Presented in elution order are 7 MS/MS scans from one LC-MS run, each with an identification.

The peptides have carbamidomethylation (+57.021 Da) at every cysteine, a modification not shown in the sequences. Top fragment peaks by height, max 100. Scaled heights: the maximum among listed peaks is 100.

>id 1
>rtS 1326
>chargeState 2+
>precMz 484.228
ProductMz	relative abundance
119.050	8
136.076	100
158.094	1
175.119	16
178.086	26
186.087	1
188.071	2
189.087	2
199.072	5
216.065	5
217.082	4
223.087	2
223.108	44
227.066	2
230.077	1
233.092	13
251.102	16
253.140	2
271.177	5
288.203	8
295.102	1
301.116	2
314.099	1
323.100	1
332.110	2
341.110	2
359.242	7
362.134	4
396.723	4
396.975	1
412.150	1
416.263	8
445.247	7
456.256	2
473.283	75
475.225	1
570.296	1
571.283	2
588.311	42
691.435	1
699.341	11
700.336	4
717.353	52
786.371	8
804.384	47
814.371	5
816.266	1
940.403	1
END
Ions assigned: 175.119 (y1); 288.203 (y2); 359.242 (y3); 416.263 (y4); 473.283 (y5); 588.311 (y6); 717.353 (y7); 804.384 (y8); 251.102 (b2); 158.094 (y1-17); 271.177 (y2-17); 456.256 (y5-17); 570.296 (y6-18); 571.283 (y6-17); 699.341 (y7-18); 786.371 (y8-18); 233.092 (b2-18); 362.134 (b3-18); 223.108 (a2); 475.225 (precursor-18(2+)); 186.087 (internal GGA); 189.087 (internal SE-28); 199.072 (internal SE-18); 217.082 (internal SE); 230.077 (internal DGG); 301.116 (internal DGGA); 314.099 (internal SED-18); 332.110 (internal SED); 136.076 (Imm-Y)
Top hit: YSEDGGALR [99%]

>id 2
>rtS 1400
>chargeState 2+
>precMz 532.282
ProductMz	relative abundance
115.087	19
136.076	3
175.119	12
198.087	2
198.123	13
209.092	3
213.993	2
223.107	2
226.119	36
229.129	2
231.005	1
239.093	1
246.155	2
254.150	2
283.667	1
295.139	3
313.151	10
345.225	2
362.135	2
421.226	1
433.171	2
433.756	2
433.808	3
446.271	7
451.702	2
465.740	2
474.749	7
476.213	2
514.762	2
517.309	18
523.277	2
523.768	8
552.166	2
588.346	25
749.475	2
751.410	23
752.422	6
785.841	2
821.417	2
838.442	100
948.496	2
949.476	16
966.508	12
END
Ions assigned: 175.119 (y1); 246.155 (y2); 345.225 (y3); 446.271 (y4); 517.309 (y5); 588.346 (y6); 751.410 (y7); 838.442 (y8); 966.508 (y9); 226.119 (b2); 313.151 (b3); 476.213 (b4); 229.129 (y2-17); 821.417 (y8-17); 948.496 (y9-18); 949.476 (y9-17); 474.749 (y9-18(2+)); 209.092 (b2-17); 295.139 (b3-18); 198.123 (a2); 523.277 (precursor-18(2+)); 523.768 (precursor-17(2+)); 136.076 (Imm-Y)
Top hit: PQSYAATVAR [99%]

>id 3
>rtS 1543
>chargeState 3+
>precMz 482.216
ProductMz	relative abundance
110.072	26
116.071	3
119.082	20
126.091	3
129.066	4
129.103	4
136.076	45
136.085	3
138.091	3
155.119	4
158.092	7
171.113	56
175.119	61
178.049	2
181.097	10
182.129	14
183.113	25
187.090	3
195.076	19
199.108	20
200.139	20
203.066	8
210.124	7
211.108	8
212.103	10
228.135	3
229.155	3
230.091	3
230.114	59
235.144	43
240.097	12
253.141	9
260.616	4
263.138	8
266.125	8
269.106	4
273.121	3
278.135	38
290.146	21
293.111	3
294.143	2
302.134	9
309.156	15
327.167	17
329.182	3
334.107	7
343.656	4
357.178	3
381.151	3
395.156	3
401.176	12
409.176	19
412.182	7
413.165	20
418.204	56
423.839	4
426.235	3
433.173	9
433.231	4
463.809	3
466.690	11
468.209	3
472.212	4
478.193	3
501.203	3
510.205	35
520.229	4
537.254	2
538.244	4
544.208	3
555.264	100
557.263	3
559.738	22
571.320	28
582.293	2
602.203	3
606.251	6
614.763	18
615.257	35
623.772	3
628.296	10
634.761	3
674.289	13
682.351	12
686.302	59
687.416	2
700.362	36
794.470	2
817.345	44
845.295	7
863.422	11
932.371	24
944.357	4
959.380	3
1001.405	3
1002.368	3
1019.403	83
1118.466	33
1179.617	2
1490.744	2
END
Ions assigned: 175.119 (y1); 290.146 (y2); 418.204 (y3); 555.264 (y4); 278.135 (y4(2+)); 686.302 (y5); 343.656 (y5(2+)); 817.345 (y6); 409.176 (y6(2+)); 932.371 (y7); 466.690 (y7(2+)); 1019.403 (y8); 510.205 (y8(2+)); 1118.466 (y9); 559.738 (y9(2+)); 623.772 (y10(2+)); 674.289 (y11(2+)); 199.108 (b2); 327.167 (b3); 426.235 (b4); 628.296 (b6); 158.092 (y1-17); 273.121 (y2-17); 401.176 (y3-17); 537.254 (y4-18); 1002.368 (y8-17); 501.203 (y8-18(2+)); 614.763 (y10-18(2+)); 615.257 (y10-17(2+)); 181.097 (b2-18); 309.156 (b3-18); 171.113 (a2); 200.139 (internal QV-28); 203.066 (internal SD); 212.103 (internal TQ-18); 228.135 (internal QV); 230.114 (internal TQ); 266.125 (internal HQ); 269.106 (internal MH); 302.134 (internal VSD); 329.182 (internal TQV); 334.107 (internal SDM); 381.151 (internal HQD); 433.173 (internal VSDM); 110.072 (Imm-H)
Top hit: PTQVSDMMHQDR [99%]

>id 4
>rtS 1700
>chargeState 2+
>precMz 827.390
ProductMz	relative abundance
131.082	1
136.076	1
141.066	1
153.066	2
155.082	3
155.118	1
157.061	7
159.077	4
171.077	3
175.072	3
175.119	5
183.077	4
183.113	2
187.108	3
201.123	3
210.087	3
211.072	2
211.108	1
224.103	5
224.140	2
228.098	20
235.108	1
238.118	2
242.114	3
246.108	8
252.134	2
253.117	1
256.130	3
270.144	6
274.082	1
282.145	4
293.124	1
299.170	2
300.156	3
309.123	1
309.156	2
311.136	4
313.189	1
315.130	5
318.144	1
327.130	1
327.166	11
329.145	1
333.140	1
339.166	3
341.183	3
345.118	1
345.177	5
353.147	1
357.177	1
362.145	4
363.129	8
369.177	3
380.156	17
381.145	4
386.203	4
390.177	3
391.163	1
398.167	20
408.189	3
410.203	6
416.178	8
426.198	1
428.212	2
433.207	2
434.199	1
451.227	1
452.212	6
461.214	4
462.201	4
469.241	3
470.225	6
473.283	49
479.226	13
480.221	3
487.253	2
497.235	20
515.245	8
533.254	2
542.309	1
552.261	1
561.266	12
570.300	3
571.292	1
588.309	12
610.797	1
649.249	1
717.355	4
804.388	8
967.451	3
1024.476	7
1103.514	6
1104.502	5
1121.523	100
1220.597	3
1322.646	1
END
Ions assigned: 175.119 (y1); 473.283 (y5); 588.309 (y6); 717.355 (y7); 804.388 (y8); 967.451 (y9); 1024.476 (y10); 1121.523 (y11); 561.266 (y11(2+)); 1220.597 (y12); 610.797 (y12(2+)); 175.072 (b2); 246.108 (b3); 333.140 (b4); 533.254 (b6); 570.300 (y6-18); 571.292 (y6-17); 1103.514 (y11-18); 1104.502 (y11-17); 552.261 (y11-18(2+)); 157.061 (b2-18); 228.098 (b3-18); 315.130 (b4-18); 416.178 (b5-18); 515.245 (b6-18); 131.082 (internal SA-28); 141.066 (internal SA-18); 155.082 (internal PG); 159.077 (internal SA); 183.113 (internal TV-18); 201.123 (internal TV); 299.170 (internal GGAL); 318.144 (internal PGY); 649.249 (internal PGYSED); 136.076 (Imm-Y)
Top hit: SSASTVPGYSEDGGALR [99%]

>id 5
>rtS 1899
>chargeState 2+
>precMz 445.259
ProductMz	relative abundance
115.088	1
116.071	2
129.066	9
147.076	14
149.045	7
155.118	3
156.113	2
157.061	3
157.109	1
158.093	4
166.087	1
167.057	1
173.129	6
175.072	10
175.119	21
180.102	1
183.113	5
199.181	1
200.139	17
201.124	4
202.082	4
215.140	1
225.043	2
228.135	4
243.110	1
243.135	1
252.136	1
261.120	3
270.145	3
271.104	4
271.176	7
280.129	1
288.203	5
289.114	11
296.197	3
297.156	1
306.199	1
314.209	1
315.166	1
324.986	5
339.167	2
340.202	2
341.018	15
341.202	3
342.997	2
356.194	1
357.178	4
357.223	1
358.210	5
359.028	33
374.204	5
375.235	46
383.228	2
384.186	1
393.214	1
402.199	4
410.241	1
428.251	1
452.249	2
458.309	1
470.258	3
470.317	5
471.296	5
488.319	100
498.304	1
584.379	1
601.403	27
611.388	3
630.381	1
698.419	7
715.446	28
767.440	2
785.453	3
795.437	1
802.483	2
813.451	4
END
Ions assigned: 175.119 (y1); 288.203 (y2); 375.235 (y3); 488.319 (y4); 601.403 (y5); 715.446 (y6); 802.483 (y7); 175.072 (b2); 289.114 (b3); 402.199 (b4); 157.109 (y1-18); 158.093 (y1-17); 271.176 (y2-17); 357.223 (y3-18); 358.210 (y3-17); 471.296 (y4-17); 584.379 (y5-17); 698.419 (y6-17); 785.453 (y7-17); 157.061 (b2-18); 271.104 (b3-18); 384.186 (b4-18); 147.076 (a2); 261.120 (a3); 374.204 (a4); 173.129 (internal LS-28); 183.113 (internal LS-18); 200.139 (internal NI-28); 201.124 (internal LS); 202.082 (internal SN); 228.135 (internal NI); 296.197 (internal ILS-18); 297.156 (internal SNI-18); 314.209 (internal ILS); 315.166 (internal SNI); 428.251 (internal SNIL)
Top hit: SSNILSIR [99%]

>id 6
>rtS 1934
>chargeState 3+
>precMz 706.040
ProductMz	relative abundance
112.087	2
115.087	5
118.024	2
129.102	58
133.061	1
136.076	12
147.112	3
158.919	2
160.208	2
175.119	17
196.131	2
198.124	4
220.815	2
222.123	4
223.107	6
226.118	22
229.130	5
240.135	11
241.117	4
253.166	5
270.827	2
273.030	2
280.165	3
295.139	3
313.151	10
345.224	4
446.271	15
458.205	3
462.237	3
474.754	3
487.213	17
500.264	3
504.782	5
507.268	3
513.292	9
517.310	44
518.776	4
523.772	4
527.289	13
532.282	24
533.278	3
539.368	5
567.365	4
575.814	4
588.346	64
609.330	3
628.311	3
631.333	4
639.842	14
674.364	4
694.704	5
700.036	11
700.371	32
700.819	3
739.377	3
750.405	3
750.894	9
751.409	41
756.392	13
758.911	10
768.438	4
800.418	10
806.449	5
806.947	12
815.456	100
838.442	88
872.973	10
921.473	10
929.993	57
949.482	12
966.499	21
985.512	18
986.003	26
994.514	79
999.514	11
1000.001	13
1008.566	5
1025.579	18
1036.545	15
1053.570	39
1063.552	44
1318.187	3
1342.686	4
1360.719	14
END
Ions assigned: 175.119 (y1); 345.224 (y3); 446.271 (y4); 517.310 (y5); 588.346 (y6); 751.409 (y7); 838.442 (y8); 966.499 (y9); 1063.552 (y10); 532.282 (y10(2+)); 1360.719 (y13); 758.911 (y14(2+)); 815.456 (y15(2+)); 872.973 (y16(2+)); 929.993 (y17(2+)); 994.514 (y18(2+)); 487.213 (b4); 756.392 (b6); 1053.570 (b9); 527.289 (b9(2+)); 575.814 (b10(2+)); 639.842 (b11(2+)); 800.418 (b14(2+)); 229.130 (y2-17); 949.482 (y9-17); 474.754 (y9-18(2+)); 523.772 (y10-17(2+)); 750.405 (y14-17(2+)); 806.449 (y15-18(2+)); 806.947 (y15-17(2+)); 921.473 (y17-17(2+)); 985.512 (y18-18(2+)); 986.003 (y18-17(2+)); 240.135 (b2-18); 241.117 (b2-17); 739.377 (b6-17); 462.237 (b8-17(2+)); 1036.545 (b9-17); 518.776 (b9-17(2+)); 631.333 (b11-17(2+)); 1025.579 (a9); 700.036 (precursor-18(3+)); 700.371 (precursor-17(3+)); 198.124 (internal PQ-28); 226.118 (internal PQ); 295.139 (internal PQS-18); 313.151 (internal PQS); 112.087 (Imm-R-17); 136.076 (Imm-Y)
Top hit: KENDLRPSLPQSYAATVAR [90%]

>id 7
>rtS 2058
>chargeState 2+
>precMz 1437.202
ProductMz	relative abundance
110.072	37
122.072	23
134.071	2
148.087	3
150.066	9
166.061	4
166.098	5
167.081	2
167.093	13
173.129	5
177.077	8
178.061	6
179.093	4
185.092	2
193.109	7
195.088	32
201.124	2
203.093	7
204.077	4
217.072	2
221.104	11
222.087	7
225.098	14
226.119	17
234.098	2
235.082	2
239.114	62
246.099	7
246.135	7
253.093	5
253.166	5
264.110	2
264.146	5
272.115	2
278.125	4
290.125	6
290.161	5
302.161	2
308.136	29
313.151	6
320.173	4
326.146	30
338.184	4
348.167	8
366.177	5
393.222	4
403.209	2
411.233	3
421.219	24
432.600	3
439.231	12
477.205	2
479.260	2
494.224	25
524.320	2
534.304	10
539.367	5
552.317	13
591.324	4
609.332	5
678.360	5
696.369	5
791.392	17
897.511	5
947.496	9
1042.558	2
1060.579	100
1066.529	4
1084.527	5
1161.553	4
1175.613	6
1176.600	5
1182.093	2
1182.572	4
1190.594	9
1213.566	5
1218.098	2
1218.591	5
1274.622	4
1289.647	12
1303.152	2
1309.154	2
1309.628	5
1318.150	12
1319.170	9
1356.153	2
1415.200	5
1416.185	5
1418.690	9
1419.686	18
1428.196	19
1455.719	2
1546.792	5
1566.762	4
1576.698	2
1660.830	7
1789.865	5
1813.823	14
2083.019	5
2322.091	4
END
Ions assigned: 494.224 (y4); 791.392 (y7); 947.496 (y8); 1060.579 (y9); 1175.613 (y10); 1289.647 (y11); 1418.690 (y12); 1546.792 (y13); 1660.830 (y14); 1789.865 (y15); 2322.091 (y21); 1161.553 (y21(2+)); 1218.098 (y22(2+)); 1274.622 (y23(2+)); 1318.150 (y24(2+)); 239.114 (b2); 326.146 (b3); 439.231 (b4); 552.317 (b5); 609.332 (b6); 696.369 (b7); 1084.527 (b11); 1213.566 (b12); 1455.719 (b14); 1813.823 (b17); 2083.019 (b19); 1190.594 (b22(2+)); 1303.152 (b24(2+)); 477.205 (y4-17); 1042.558 (y9-18); 1309.154 (y24-18(2+)); 221.104 (b2-18); 308.136 (b3-18); 421.219 (b4-18); 534.304 (b5-18); 591.324 (b6-18); 678.360 (b7-18); 1066.529 (b11-18); 1566.762 (b15-18); 1182.093 (b22-17(2+)); 411.233 (a4); 524.320 (a5); 1428.196 (precursor-18(2+)); 167.081 (internal PS-18); 173.129 (internal SL-28); 185.092 (internal PS); 201.124 (internal SL); 225.098 (internal HS); 226.119 (internal PQ); 313.151 (internal PQS); 320.173 (internal HSL-18); 338.184 (internal HSL); 110.072 (Imm-H); 1218.591 (y22(2+) isotope)
Top hit: THSLLGSGTTEENKENDLRPSLPQSY [99%]

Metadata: Sample origin: Homo sapiens. For these spectra the fragmentation method was HCD.